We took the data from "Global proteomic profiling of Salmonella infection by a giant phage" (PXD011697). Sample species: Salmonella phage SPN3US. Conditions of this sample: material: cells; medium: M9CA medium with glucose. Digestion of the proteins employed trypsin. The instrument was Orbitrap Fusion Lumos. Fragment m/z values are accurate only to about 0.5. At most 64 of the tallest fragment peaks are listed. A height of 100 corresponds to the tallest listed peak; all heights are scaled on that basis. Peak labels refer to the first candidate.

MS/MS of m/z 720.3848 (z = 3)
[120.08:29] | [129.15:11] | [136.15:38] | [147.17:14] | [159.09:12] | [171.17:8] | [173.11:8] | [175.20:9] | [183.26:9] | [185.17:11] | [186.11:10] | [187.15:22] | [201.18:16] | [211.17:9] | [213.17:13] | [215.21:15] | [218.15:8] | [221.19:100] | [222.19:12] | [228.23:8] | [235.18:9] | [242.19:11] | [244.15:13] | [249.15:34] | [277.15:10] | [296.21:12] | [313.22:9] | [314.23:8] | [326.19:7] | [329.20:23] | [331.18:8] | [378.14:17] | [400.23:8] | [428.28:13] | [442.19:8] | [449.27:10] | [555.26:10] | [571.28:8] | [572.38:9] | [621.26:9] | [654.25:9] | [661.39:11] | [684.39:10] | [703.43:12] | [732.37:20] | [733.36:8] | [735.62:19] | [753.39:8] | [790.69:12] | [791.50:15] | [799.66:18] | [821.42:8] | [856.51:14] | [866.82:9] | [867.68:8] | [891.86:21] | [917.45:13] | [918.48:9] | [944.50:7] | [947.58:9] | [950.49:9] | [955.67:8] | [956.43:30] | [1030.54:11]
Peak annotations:
147.17 y1+
218.15 y2+
331.18 y3+
661.39 y6+
732.37 y7+
917.45 y8+
1030.54 y9+
572.38 y10++
735.62 y12++
799.66 y13++
571.28 y14+++
249.15 b2+
378.14 b3+
449.27 b4+
313.22 y3-H2O+
221.19 a2+
120.08 imm(F)
136.15 imm(Y)
733.36 y7+ isotope
918.48 y8+ isotope
First choice: TFEAIQYYLLK[Carbamidomethyl]ASNELAK - fairly high
Elemental formula: C100H155N23O30 | Cleavages seen: 13 of 17 | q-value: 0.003 | Order not fixed by the main ion series: T1-F2, S13-E15